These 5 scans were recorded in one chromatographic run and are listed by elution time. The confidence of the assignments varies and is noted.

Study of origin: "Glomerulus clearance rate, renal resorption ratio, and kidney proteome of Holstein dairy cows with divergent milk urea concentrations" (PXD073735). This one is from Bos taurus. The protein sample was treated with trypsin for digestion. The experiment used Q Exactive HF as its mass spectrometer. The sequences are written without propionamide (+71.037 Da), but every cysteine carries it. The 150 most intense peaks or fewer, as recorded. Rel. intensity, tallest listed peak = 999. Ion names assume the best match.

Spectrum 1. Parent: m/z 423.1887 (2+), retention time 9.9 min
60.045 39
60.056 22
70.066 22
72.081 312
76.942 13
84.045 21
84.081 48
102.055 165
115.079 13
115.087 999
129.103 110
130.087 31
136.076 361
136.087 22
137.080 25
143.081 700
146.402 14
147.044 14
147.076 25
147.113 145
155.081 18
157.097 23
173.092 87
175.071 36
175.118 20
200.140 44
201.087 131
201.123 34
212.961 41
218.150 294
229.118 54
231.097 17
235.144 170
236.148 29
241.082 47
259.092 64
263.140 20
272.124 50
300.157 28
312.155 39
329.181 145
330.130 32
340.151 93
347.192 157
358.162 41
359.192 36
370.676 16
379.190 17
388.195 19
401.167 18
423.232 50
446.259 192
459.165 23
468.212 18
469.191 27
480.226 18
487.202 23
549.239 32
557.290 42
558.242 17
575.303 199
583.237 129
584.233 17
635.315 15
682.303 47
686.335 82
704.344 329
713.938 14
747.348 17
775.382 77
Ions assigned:
| m/z | ion |
|---|---|
| 147.113 | y1 |
| 218.150 | y2 |
| 468.212 | y4 |
| 583.237 | y5 |
| 682.303 | y6 |
| 263.140 | b2 |
| 129.103 | y1-H2O |
| 130.087 | y1-NH3 |
| 200.140 | y2-H2O |
| 201.123 | y2-NH3 |
| 235.144 | a2 |
| 60.045 | S immonium |
| 72.081 | V immonium |
| 84.081 | K-NH3 immonium |
| 136.076 | Y immonium |
| 137.080 | Y immonium M+1 |
| 236.148 | a2 M+1 |
Putative peptide: YVDM(diox)SAK (70%)
Neutral mass: 844.363 Da

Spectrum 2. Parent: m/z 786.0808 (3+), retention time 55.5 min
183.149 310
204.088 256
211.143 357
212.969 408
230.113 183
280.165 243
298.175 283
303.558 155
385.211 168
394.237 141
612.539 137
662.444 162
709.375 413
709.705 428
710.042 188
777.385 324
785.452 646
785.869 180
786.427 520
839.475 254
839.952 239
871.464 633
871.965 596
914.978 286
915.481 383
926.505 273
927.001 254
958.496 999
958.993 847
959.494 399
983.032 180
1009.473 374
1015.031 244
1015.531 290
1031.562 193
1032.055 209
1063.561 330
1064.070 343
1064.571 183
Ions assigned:
| m/z | ion |
|---|---|
| 871.464 | y16++ |
| 914.978 | y17++ |
| 958.496 | y18++ |
| 1015.031 | y19++ |
| 1063.561 | y20++ |
| 709.375 | y20+++ |
| 230.113 | b3 |
| 983.032 | y19-CH4SO++ |
| 1031.562 | y20-CH4SO++ |
| 280.165 | int. SPL-H2O |
| 298.175 | int. SPL |
| 709.705 | y20+++ M+1 |
| 710.042 | y20+++ M+2 |
| 871.965 | y16++ M+1 |
| 915.481 | y17++ M+1 |
| 958.993 | y18++ M+1 |
| 959.494 | y18++ M+2 |
| 1015.531 | y19++ M+1 |
| 1032.055 | y20-CH4SO++ M+1 |
| 1064.070 | y20++ M+1 |
| 1064.571 | y20++ M+2 |
Putative peptide: AASPLSSPELRPSALQGLSQAM(ox)K via the M+1 peak (85%)
Calculated mass: 2354.2264 Da; Bond coverage: 5 of 22; Neutral mass: 2355.221 Da (M+1 peak)

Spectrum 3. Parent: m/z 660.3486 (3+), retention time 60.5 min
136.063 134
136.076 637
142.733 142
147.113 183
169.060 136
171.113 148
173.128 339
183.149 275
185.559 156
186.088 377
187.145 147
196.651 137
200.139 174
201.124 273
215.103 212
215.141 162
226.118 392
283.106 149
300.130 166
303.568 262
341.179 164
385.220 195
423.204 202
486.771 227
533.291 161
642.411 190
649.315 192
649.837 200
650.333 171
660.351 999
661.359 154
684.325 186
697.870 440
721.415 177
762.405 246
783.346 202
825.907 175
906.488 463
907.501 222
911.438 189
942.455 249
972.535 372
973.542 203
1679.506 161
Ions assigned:
| m/z | ion |
|---|---|
| 147.113 | y1 |
| 649.315 | y6 |
| 762.405 | y7 |
| 972.535 | y9 |
| 486.771 | y9++ |
| 697.870 | y13++ |
| 201.124 | b2 |
| 200.139 | y2-H2O |
| 173.128 | a2 |
| 423.204 | int. PPPM |
| 973.542 | y9 M+1 |
Putative peptide: SLSQPAPPPMPILSQSEAK via the M+1 peak (90%)
Calculated mass: 1977.0241 Da; Bond coverage: 6 of 18; Source protein: Microtubule actin crosslinking factor 1 (MACF1, A0AAA9T0L5); Neutral mass: 1978.024 Da (M+1 peak)

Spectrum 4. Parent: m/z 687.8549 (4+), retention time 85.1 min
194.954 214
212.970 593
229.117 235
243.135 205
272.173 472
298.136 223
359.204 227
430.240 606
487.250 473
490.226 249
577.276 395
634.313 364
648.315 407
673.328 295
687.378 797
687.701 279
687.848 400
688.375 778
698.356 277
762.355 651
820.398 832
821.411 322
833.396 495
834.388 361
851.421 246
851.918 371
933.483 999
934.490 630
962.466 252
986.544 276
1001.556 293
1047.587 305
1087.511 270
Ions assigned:
| m/z | ion |
|---|---|
| 272.173 | y2 |
| 359.204 | y3 |
| 430.240 | y4 |
| 577.276 | y5 |
| 648.315 | y6 |
| 762.355 | y7 |
| 833.396 | y8 |
| 851.421 | y17++ |
| 634.313 | b5 |
| 820.398 | b6 |
| 933.483 | b7 |
| 698.356 | y7-CH4SO |
| 243.135 | int. IE |
| 851.918 | y17++ M+1 |
| 934.490 | b7 M+1 |
Putative peptide: FPFIEWIIPSLGSGLEQANAM(ox)ASPR via the M+1 peak (90%)
Calculated mass: 2746.3789 Da; Bond coverage: 11 of 24; Neutral mass: 2747.390 Da (M+1 peak)

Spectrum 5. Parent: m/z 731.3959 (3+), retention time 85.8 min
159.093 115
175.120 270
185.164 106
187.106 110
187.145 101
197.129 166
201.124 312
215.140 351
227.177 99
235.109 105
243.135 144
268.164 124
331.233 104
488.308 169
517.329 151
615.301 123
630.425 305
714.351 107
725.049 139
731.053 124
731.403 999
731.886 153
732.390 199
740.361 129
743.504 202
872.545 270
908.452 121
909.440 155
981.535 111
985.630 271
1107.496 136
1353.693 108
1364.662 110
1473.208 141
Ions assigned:
| m/z | ion |
|---|---|
| 331.233 | y3 |
| 517.329 | y5 |
| 630.425 | y6 |
| 743.504 | y7 |
| 872.545 | y8 |
| 985.630 | y9 |
| 243.135 | b2 |
| 1107.496 | b10 |
| 201.124 | y2-NH3 |
| 215.140 | a2 |
| 725.049 | prec-H2O+++ |
| 187.106 | int. SV |
| 227.177 | int. IL |
Putative peptide: EIASTLM(ox)ESEVLEILSVLAK via the M+1 peak (90%)
Calculated mass: 2190.1705 Da; Bond coverage: 8 of 19; Source protein: Protein unc-45 homolog A (UNC45A, A0AAA9T3T4); Neutral mass: 2191.166 Da (M+1 peak)